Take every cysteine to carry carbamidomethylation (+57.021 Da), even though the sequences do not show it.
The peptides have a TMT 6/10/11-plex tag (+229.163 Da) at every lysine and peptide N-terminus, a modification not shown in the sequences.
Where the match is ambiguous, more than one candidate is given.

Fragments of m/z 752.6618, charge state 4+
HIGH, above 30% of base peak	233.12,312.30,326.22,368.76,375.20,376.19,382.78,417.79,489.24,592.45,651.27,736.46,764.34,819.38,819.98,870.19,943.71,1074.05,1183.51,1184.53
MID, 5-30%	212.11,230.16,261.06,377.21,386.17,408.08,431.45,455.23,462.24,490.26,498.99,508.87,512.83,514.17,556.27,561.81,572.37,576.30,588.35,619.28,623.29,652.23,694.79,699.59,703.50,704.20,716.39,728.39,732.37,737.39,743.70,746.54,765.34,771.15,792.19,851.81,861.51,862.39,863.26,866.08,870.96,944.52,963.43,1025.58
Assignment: S(ph)QSHLPYFTPKPPQDSAVIK
Reliability: 0.55
Other candidates: SQS(ph)HLPYFTPKPPQDSAVIK, 0.45
Positional isomers that this scan does not fully resolve.
Neutral mass: 3006.618 Da
Fragment assignments for the leading candidate:
- b4-H3PO4²⁺, 326.22
- b4²⁺, 375.20
- y1, 376.19
- y1 13C, 377.21
- b5-H3PO4²⁺, 382.78
- y2, 489.24
- b7-H3PO4²⁺, 512.83
- b3-H3PO4, 514.17
- b7²⁺, 561.81
- y3, 588.35
- y9²⁺, 592.45
- b4-H3PO4, 651.27
- b4-H3PO4 13C, 652.23
- b14³⁺ or y15³⁺, 716.39
- y5, 746.54
- b5-H3PO4, 764.34
- b5-H3PO4 13C, 765.34
- y10²⁺, 771.15
- y11²⁺, 819.98
- y6, 861.51
- b5, 862.39
- b5 13C, 863.26
- y12²⁺, 870.19
- y13²⁺, 943.71
- b14²⁺ or y15²⁺, 1074.05
- y9, 1183.51
- y9 13C, 1184.53

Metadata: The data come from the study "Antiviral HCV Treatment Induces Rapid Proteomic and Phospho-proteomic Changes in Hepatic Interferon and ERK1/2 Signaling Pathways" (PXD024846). The sample was prepared from Homo sapiens. Conditions of this sample: material: liver biopsy; clinical group: chronic hepatitis C virus infection; treatment: before and after direct-acting antiviral therapy mixed in TMT plex. The mass spectrometer was Orbitrap Fusion. Low-resolution MS/MS; allow 0.5 m/z on fragment masses.